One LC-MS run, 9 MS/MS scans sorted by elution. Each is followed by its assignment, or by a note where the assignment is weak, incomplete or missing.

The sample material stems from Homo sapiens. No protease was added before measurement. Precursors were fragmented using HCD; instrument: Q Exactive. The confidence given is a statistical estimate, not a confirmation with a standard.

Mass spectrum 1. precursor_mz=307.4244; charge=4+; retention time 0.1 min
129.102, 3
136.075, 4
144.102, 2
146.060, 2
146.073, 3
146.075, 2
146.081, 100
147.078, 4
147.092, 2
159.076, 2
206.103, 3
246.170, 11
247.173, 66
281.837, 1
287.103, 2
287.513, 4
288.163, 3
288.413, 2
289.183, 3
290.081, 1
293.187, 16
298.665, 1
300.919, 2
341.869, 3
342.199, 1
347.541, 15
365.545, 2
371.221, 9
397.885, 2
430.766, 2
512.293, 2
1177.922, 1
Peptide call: no confident match

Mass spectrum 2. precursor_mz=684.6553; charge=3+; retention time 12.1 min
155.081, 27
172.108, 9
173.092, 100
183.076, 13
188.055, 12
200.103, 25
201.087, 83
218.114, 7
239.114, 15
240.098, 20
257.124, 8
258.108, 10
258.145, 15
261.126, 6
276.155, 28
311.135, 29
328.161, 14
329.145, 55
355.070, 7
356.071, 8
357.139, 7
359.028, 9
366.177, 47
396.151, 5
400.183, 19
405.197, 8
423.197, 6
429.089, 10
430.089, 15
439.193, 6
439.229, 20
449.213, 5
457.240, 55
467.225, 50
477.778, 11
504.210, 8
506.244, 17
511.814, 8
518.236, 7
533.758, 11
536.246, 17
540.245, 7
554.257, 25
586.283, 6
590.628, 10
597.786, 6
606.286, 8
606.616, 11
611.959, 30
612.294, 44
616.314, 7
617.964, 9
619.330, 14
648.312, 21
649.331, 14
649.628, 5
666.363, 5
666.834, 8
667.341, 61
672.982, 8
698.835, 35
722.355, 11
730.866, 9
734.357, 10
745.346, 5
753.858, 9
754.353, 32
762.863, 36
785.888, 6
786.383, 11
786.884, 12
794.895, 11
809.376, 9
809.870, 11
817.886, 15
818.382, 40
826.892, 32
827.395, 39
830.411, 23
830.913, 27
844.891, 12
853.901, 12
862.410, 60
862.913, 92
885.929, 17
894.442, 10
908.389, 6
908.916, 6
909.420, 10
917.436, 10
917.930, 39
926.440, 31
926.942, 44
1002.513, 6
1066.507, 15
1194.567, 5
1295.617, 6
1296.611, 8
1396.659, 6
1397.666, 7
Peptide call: no confident match

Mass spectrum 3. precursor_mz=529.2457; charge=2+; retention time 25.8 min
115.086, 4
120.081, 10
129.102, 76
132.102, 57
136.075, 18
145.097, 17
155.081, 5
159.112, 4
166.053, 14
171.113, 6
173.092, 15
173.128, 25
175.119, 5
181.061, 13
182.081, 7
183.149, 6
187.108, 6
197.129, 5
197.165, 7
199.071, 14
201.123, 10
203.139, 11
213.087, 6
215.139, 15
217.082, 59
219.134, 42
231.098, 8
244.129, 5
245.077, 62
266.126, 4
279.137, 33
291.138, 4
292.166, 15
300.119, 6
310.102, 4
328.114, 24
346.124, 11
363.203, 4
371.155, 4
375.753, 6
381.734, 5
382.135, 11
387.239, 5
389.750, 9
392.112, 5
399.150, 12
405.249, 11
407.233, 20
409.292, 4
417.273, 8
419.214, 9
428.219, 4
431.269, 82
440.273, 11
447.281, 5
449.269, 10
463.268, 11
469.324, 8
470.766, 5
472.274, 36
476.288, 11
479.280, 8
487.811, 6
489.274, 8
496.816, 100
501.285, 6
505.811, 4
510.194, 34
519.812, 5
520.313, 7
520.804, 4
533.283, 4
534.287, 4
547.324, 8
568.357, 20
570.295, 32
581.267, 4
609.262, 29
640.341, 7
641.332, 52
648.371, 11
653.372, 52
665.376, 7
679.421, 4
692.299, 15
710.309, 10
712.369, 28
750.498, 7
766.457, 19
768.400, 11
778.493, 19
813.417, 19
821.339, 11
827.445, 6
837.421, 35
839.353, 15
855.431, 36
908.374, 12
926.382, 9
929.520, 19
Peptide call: DEHQVTESI (highly likely)
What each peak is: y1 132.102; y2-H2O 201.123; a2 217.082; y2 219.134; b2 245.077; b3 382.135; b4 510.194; a5 581.267; b5 609.262; b6-H2O 692.299; b6 710.309; y7 813.417; b7-H2O 821.339; b7 839.353; b8-H2O 908.374; b8 926.382

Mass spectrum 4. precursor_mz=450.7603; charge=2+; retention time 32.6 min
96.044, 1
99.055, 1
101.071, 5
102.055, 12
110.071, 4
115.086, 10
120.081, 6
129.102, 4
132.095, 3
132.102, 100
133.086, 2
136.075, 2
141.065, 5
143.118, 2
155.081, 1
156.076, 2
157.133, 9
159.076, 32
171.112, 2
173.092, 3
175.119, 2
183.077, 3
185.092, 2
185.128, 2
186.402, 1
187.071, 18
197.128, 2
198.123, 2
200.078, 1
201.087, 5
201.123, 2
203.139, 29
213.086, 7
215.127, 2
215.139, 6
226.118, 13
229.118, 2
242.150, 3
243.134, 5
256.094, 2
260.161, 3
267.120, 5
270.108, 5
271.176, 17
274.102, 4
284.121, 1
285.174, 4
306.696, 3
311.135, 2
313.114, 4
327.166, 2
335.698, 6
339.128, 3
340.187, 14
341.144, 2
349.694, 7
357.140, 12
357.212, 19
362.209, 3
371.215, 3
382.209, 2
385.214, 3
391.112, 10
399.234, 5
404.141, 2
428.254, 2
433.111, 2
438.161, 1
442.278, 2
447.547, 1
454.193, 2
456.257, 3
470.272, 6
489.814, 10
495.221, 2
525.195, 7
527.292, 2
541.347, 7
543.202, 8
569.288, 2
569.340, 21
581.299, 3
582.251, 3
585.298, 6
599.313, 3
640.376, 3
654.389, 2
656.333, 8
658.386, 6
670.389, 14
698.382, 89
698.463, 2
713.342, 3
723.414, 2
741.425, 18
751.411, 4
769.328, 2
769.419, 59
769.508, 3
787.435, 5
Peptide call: LERAVEAL (highly likely)
What each peak is: immonium E 102.055; y1 132.102; internal AV-CO 143.118; internal AV 171.112; internal EA-CO 173.092; internal EA-H2O 183.077; y2-H2O 185.128; internal EA 201.087; internal VE-CO 201.123; y2 203.139; a2 215.139; internal VE 229.118; b2 243.134; b5 2+ 285.174; b6 2+ 349.694; b3-NH3 382.209; b7 2+ 385.214; b3 399.234; a4 442.278; internal ERAV 456.257; b4 470.272; a5 541.347; b5 569.340; y6-H2O 640.376; y6 658.386; a6 670.389; b6 698.382; a7 741.425; b7-H2O 751.411; b7 769.419; y7 787.435

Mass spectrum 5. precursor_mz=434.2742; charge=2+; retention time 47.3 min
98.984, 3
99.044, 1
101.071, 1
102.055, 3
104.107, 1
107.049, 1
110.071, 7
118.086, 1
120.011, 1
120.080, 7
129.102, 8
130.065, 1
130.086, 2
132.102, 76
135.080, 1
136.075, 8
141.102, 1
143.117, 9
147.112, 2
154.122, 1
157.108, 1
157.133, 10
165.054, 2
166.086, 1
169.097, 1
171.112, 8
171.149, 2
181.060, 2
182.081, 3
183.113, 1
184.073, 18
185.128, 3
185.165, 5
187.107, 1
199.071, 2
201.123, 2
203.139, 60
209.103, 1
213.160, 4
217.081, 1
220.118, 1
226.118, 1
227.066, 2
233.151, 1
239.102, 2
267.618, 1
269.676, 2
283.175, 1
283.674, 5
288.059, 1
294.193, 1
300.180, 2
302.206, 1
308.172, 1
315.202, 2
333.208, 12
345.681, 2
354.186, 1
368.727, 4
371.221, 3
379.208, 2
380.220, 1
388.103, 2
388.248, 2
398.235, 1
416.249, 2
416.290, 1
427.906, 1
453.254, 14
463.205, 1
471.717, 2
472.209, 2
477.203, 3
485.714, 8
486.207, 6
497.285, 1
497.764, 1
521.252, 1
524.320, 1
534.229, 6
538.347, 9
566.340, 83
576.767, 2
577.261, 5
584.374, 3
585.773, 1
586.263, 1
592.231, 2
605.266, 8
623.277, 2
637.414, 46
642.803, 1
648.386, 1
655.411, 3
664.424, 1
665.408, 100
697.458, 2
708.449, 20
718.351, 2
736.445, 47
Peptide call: RPAGALVAL (highly likely)
What each peak is: y1 132.102; internal PA-CO 141.102; internal VA-CO 143.117; internal PA 169.097; internal VA 171.112; y2-H2O 185.128; internal LV-CO 185.165; y2 203.139; internal LV 213.160; internal PAG 226.118; b6 2+ 283.674; y3 302.206; b3-NH3 308.172; b7 2+ 333.208; b8 2+ 368.727; b5 453.254; a6 538.347; b6 566.340; a7 637.414; b7-NH3 648.386; b7 665.408; a8 708.449; b8 736.445

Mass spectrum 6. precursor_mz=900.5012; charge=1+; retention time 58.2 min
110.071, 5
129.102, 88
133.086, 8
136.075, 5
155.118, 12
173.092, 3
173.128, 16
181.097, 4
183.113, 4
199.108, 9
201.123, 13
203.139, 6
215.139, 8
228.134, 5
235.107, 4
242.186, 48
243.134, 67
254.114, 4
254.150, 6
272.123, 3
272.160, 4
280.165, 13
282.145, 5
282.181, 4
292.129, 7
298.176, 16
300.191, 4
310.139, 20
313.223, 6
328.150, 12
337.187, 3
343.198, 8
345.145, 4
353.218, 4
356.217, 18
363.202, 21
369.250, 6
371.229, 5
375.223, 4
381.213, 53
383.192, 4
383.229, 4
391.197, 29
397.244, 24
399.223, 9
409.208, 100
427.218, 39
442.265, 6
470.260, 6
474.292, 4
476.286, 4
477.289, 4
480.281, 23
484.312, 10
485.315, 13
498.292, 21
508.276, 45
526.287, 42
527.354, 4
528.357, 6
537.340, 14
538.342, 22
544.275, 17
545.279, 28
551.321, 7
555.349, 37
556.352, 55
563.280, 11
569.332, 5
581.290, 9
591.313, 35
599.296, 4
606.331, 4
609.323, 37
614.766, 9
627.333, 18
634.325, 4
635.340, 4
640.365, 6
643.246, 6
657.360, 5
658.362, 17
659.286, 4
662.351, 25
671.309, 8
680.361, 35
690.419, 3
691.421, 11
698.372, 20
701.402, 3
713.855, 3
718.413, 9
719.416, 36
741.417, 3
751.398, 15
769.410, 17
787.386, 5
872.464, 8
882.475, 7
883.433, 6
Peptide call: EPTVVTAAL (highly likely)
What each peak is: a2 199.108; y2 203.139; internal VTA-H2O 254.150; internal VTA 272.160; internal PTV-H2O 280.165; internal TVV-H2O 282.181; internal PTV 298.176; internal TVV 300.191; b3 328.150; internal VTAA 343.198; internal VVTA 371.229; y4 375.223; internal PTVV 397.244; a4 399.223; b4-H2O 409.208; b4 427.218; y5 474.292; a5 498.292; b5-H2O 508.276; b5 526.287; y6-H2O 555.349; internal PTVVTA 569.332; b6-H2O 609.323; b6 627.333; b7-H2O 680.361; b7 698.372; a8 741.417; b8-H2O 751.398; b8 769.410

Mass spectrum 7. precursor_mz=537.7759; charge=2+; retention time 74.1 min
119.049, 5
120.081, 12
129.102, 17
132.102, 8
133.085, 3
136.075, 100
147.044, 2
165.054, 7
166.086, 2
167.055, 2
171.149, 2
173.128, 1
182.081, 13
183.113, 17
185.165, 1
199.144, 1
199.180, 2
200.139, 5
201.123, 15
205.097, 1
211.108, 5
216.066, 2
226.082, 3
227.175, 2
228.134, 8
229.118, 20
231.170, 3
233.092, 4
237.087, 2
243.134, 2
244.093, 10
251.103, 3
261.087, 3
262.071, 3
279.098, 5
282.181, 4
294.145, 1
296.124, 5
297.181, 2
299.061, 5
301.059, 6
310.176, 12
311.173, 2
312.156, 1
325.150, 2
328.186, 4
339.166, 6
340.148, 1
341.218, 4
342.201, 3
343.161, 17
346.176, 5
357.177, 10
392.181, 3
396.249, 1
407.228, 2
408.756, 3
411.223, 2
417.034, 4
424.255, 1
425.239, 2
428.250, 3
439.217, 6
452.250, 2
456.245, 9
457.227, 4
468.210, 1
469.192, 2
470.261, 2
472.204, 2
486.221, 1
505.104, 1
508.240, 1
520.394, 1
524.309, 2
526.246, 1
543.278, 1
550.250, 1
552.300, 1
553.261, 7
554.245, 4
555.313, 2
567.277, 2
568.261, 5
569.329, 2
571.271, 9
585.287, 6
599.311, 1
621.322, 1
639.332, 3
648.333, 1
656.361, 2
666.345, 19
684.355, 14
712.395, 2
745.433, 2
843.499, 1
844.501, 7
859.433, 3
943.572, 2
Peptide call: no confident match

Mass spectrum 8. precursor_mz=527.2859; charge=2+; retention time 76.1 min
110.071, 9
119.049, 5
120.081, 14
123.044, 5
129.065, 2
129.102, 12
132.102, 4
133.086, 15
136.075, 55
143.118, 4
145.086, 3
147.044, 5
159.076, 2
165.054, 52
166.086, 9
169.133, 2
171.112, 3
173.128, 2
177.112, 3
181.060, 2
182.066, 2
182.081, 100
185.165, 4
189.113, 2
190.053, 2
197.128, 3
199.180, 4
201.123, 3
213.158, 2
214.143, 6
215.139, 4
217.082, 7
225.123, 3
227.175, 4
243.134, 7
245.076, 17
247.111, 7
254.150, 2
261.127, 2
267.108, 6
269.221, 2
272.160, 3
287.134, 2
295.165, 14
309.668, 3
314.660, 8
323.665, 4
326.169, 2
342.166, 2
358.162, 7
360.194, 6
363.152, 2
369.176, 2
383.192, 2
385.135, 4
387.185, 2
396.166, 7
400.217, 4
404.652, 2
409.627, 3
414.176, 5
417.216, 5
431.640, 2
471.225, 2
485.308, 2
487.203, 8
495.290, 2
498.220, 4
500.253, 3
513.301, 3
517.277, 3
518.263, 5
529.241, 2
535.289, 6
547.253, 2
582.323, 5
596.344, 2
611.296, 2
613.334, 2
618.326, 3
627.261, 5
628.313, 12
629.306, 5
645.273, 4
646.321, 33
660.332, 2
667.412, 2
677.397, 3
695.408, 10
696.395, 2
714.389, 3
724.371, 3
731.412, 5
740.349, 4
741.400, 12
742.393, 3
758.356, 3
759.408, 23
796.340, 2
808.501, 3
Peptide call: VM(ox)LGTQLLY (almost certain)
What each peak is: immonium Y 136.075; internal LG-CO 143.118; internal GT 159.076; internal LG 171.112; y1 182.081; internal LL-CO 199.180; internal LL 227.175; b2 247.111; internal LGT-H2O 254.150; internal M(ox)L 261.127; internal LGT 272.160; internal GTQ 287.134; y2 295.165; b3 360.194; internal LGTQ 400.217; b4 417.216; p-CH4SO 2+ 495.290; b5-H2O 500.253; b5 518.263; b6-CH4SO 582.323; a6 618.326; b6-H2O 628.313; b6 646.321; b7-CH4SO 695.408; a7 731.412; b7-H2O 741.400; b7 759.408

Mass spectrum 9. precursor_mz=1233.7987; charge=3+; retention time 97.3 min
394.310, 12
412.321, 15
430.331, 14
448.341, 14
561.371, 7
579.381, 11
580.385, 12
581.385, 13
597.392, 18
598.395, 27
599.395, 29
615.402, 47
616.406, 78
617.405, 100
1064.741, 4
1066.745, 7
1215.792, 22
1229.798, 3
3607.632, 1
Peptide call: no reliable match